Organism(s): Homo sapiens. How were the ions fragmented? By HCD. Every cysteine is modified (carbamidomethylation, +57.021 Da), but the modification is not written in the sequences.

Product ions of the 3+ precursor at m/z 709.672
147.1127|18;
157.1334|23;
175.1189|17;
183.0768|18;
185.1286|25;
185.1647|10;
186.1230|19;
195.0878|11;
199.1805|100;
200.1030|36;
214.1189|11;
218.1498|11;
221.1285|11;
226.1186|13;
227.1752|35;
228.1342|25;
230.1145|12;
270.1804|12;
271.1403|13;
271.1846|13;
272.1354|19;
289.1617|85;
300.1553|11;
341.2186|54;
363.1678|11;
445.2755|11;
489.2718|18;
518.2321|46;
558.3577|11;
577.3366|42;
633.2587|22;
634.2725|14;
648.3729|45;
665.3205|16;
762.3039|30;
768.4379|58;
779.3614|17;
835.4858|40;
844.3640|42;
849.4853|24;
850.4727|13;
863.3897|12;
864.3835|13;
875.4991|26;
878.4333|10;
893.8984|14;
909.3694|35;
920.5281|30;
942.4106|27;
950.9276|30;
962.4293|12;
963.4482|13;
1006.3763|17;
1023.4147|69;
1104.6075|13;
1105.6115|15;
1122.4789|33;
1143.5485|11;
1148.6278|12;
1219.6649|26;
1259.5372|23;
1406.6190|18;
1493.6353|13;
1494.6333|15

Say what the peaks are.
a2 (199.1805); y2 (289.1617); y8 (1023.4147); b3 (341.2186); y4 (518.2321); y14^2 (844.3640); b2 (227.1752); y7 (909.3694); y9 (1122.4789); y6 (762.3039); y16^2 (950.9276); y16-NH3^2 (942.4106); internal-IN (228.1342); y10 (1259.5372); y5 (633.2587); internal-NV-CO (186.1230); y2-NH3 (272.1354); y11 (1406.6190); y1 (175.1189); y12 iso1 (1494.6333); y15^2 (893.8984); y12 (1493.6353); internal-NVG (271.1403); internal-GH (195.0878); internal-NV (214.1189)

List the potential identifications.
IINVGHSFHVNFEDNDNR
Certainty: 99%
Other candidates: -

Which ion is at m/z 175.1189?
The ion observed at m/z 175.1189 is y1. It represents the last residue (R), charge 1+.

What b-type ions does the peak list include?
b2 and b3.

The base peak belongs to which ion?
m/z 199.1805 = a2; the first 2 residues (II), charge 1+, minus CO.